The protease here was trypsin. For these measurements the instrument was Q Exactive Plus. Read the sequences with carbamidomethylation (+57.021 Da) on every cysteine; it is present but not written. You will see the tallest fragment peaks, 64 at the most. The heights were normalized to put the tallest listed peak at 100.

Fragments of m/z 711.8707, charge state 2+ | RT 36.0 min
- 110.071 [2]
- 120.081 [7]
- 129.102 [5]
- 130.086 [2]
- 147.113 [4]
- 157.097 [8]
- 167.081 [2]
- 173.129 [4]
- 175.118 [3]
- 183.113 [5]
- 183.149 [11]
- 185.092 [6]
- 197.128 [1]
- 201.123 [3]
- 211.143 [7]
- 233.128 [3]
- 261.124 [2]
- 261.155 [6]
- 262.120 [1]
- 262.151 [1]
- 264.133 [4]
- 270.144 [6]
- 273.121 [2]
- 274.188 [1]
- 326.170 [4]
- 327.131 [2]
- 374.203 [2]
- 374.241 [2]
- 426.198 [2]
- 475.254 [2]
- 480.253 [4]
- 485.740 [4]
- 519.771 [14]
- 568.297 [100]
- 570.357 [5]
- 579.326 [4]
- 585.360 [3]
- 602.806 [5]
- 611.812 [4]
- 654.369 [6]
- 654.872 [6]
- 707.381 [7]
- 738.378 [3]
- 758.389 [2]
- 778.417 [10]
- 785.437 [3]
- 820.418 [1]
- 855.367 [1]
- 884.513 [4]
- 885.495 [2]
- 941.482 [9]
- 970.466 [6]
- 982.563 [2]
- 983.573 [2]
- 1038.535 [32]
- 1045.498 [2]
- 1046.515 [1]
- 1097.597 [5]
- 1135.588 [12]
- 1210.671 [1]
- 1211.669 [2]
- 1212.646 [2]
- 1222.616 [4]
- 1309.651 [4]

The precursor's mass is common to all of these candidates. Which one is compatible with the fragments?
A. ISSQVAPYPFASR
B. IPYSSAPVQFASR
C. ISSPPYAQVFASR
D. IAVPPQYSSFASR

ISSPPYAQVFASR, option C.

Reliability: 99%
What each peak is:
175.118	y1
262.151	y2
480.253	y4
579.326	y5
707.381	y6
778.417	y7
941.482	y8
1038.535	y9
519.771	y9²⁺
1135.588	y10
568.297	y10²⁺
1222.616	y11
611.812	y11²⁺
1309.651	y12
201.123	b2
602.806	y11-H2O²⁺
183.113	b2-H2O
270.144	b3-H2O
173.129	a2
157.097	internal-SP-CO
167.081	internal-SP-H2O
185.092	internal-SP
233.128	internal-PY-CO
261.124	internal-PY
120.081	imm(F)
Looks chimeric with: LPDNVVAEPDLIK (2+), giving y1 147.113, b2 211.143, b3 326.170, y5 585.360, y7 785.437, y8 884.513, y9 983.573, y11 1212.646